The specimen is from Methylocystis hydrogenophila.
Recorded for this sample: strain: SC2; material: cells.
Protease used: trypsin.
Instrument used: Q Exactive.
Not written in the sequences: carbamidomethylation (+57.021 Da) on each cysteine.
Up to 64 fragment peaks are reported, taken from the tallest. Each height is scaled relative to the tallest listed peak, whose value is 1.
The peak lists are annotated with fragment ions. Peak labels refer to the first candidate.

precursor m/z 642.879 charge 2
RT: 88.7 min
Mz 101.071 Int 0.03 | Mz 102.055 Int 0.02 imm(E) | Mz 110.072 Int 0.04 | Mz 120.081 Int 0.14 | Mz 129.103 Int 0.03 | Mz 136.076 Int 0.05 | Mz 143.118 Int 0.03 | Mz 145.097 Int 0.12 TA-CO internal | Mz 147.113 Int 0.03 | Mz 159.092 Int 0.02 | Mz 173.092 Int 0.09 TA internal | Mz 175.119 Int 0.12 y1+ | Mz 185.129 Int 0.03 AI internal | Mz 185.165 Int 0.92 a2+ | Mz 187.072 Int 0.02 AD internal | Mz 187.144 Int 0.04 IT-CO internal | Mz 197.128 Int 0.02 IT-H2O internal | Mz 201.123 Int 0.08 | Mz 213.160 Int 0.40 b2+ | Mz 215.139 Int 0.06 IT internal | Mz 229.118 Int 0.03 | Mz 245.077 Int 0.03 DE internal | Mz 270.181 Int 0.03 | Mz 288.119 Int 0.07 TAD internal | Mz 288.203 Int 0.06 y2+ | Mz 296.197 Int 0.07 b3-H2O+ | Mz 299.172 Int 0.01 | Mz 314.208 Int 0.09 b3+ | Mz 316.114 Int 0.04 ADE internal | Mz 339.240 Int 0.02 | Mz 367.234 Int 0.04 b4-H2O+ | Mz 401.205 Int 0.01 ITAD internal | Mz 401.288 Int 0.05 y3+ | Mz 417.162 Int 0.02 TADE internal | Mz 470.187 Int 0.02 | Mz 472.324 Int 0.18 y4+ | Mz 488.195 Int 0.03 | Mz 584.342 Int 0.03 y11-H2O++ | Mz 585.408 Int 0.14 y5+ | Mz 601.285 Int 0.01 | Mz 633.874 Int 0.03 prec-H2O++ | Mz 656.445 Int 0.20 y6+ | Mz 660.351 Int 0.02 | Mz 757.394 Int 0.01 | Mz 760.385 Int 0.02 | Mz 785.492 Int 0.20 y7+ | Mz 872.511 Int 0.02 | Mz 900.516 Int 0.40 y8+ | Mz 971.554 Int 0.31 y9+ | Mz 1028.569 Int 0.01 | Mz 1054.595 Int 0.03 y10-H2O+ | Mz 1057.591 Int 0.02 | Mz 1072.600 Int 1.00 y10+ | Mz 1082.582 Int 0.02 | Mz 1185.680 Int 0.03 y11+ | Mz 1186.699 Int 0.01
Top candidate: VITADEAIALIR
Estimated probability: 99%
Mods: none | Molecular formula: C57H101N15O18 | Share of listed intensity explained: 87% | Bond coverage: 11 of 11 | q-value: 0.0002